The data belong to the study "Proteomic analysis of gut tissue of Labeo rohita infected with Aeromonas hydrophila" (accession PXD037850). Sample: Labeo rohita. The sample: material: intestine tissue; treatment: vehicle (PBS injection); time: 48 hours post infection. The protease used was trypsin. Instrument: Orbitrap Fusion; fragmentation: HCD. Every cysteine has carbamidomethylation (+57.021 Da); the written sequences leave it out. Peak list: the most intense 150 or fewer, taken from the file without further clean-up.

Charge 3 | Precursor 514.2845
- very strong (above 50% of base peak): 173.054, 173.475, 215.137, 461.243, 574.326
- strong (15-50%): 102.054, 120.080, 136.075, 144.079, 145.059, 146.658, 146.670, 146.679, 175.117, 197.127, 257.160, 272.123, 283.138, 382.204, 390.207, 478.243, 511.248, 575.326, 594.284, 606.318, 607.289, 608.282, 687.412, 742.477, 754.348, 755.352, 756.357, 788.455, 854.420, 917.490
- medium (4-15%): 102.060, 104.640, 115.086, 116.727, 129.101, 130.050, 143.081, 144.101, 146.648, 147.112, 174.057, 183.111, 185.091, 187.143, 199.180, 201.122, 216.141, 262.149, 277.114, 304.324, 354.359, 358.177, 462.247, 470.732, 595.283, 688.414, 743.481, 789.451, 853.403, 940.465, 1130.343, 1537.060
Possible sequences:
1. ELPANVETLLAQSR 0.99
Formula: C66H113N19O23 | Explained intensity: 43% | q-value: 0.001 | Measured neutral mass: 1539.832 Da | Residues whose order the peaks leave open: E1-V6
Annotation: 461.24 (y4) | 574.33 (y5) | 215.14 (a2) | 102.05 (a1) | 788.46 (y7) | 283.14 (internal-PAN) | 854.42 (b8) | 390.21 (y3) | 175.12 (y1) | 511.25 (internal-PANVE) | 575.33 (y5 13C) | 382.20 (internal-PANV) | 687.41 (y6) | 917.49 (y8) | 606.32 (b6-H2O) | 462.25 (y4 13C) | 688.41 (y6 13C) | 262.15 (y2) | 216.14 (a2 13C)